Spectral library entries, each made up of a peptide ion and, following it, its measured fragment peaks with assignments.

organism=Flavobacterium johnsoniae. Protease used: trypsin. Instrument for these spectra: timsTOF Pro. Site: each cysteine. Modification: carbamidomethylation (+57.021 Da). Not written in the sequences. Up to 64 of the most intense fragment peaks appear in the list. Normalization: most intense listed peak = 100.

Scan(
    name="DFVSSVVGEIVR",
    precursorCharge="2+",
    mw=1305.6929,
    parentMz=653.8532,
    mz=[210.123, 217.098, 235.107, 256.128, 263.101, 274.139, 274.187, 305.111, 316.165, 334.174, 345.212, 355.201, 356.196, 362.171, 371.157, 373.206, 387.269, 387.274, 419.154, 431.190, 437.168, 449.201, 472.277, 473.210, 482.197, 483.190, 488.232, 500.212, 514.304, 516.314, 518.223, 537.246, 555.332, 559.278, 572.274, 573.336, 589.298, 599.289, 600.283, 607.309, 617.292, 635.305, 635.846, 636.834, 639.326, 644.845, 645.353, 672.405, 716.372, 753.405, 771.474, 771.498, 858.506, 903.431, 909.524, 910.526, 927.529, 945.537, 1044.606],
    intensity=[1, 2, 24, 3, 18, 3, 2, 2, 2, 4, 1, 2, 1, 14, 2, 2, 4, 3, 1, 8, 1, 7, 3, 1, 1, 1, 1, 7, 3, 5, 8, 1, 1, 2, 4, 55, 2, 2, 2, 2, 20, 5, 1, 1, 1, 1, 2, 81, 1, 1, 25, 2, 31, 2, 2, 2, 7, 100, 23],
    ion=["", "", "a2", "VSS-H2O internal", "b2", "VSS internal", "y2", "", "", "a3", "", "", "", "b3", "", "VSSV internal", "", "y3", "", "b4-H2O", "", "b4", "", "", "", "", "", "", "", "y4", "b5-H2O", "", "", "", "", "y5", "", "", "", "a6", "b6-H2O", "b6", "", "", "", "parent-H2O 2+", "", "y6", "", "", "y7", "", "y8", "", "", "", "y9-H2O", "y9", "y10"]
)
Match confidence: 0.99

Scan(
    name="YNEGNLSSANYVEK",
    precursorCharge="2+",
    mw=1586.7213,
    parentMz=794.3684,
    mz=[226.081, 240.132, 258.141, 276.154, 278.113, 283.100, 285.155, 390.125, 400.188, 407.155, 416.161, 419.153, 447.144, 501.235, 508.150, 511.210, 526.155, 534.231, 561.188, 561.212, 563.209, 563.284, 578.221, 605.274, 627.287, 629.253, 646.809, 653.332, 656.320, 664.310, 674.279, 691.302, 693.300, 695.309, 695.836, 705.320, 706.831, 707.362, 710.321, 712.841, 713.339, 723.365, 746.850, 759.326, 761.322, 761.365, 776.879, 777.351, 796.410, 810.396, 811.403, 829.341, 897.435, 907.436, 1010.515, 1034.423, 1075.567, 1124.565, 1181.564, 1311.625, 1435.638, 1570.699, 1587.733, 1590.740],
    intensity=[5, 11, 5, 7, 35, 9, 6, 5, 6, 17, 5, 6, 6, 5, 6, 7, 6, 5, 12, 6, 6, 7, 18, 5, 6, 14, 11, 6, 13, 10, 17, 11, 7, 6, 6, 7, 7, 7, 5, 12, 13, 15, 7, 7, 11, 7, 10, 19, 13, 20, 28, 12, 100, 6, 20, 5, 10, 15, 28, 12, 5, 37, 86, 16],
    ion=["", "", "y2-H2O", "y2", "b2", "", "GNL internal", "b3-NH3", "", "b3", "", "", "b4-NH3", "", "", "", "", "", "b5-NH3", "", "", "", "b5", "", "", "", "y12-H2O 2+", "", "", "", "b6-NH3", "b6", "", "", "", "", "", "", "", "y13 2+", "y13 2+ isotope", "y6", "", "", "", "", "", "", "", "y7", "", "", "y8", "", "y9", "", "", "y10", "y11", "", "", "", "parent", ""]
)
Match confidence: 0.99